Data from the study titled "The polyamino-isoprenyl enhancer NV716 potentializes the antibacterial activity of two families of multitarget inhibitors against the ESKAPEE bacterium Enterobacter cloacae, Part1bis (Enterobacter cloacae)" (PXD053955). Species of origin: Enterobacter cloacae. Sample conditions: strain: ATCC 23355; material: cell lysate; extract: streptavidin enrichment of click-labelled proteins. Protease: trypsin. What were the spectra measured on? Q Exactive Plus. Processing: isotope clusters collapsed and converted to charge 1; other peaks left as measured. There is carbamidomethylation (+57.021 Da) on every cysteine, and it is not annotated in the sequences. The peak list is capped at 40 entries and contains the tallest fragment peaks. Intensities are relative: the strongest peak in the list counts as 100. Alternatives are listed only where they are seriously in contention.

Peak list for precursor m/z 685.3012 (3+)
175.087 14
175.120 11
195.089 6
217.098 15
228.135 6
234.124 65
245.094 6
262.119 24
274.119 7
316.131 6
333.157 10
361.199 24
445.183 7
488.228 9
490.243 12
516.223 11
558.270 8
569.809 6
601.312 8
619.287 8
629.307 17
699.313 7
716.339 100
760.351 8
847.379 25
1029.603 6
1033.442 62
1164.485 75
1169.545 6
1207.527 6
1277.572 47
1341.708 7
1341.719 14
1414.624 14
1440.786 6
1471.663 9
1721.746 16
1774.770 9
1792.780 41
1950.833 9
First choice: NFASYGHLMGEMPEEWR
Match probability: 99%
Monoisotopic mass: 2052.8822 Da
Intensity explained: 79%
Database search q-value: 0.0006
From protein: Selenide, water dikinase (selD, A0A330GBC3)
Protein positions: 277-293
Taxon: Enterobacter cloacae
Precursor neutral mass: 2052.882 Da
Order not fixed by the main ion series: N1-F2, S4-Y5, G10-E11
Fragment ions:
- y1, 175.120
- y2, 361.199
- y3, 490.243
- y4, 619.287
- y5, 716.339
- y6, 847.379
- y8, 1033.442
- y9, 1164.485
- y10, 1277.572
- y11, 1414.624
- y12, 1471.663
- y14, 1721.746
- y15, 1792.780
- b2, 262.119
- b3, 333.157
- b11, 1207.527
- y5-NH3, 699.313
- y15-H2O, 1774.770
- b2-NH3, 245.094
- b3-NH3, 316.131
- a2, 234.124
- internal-GH, 195.089
- internal-SYGH, 445.183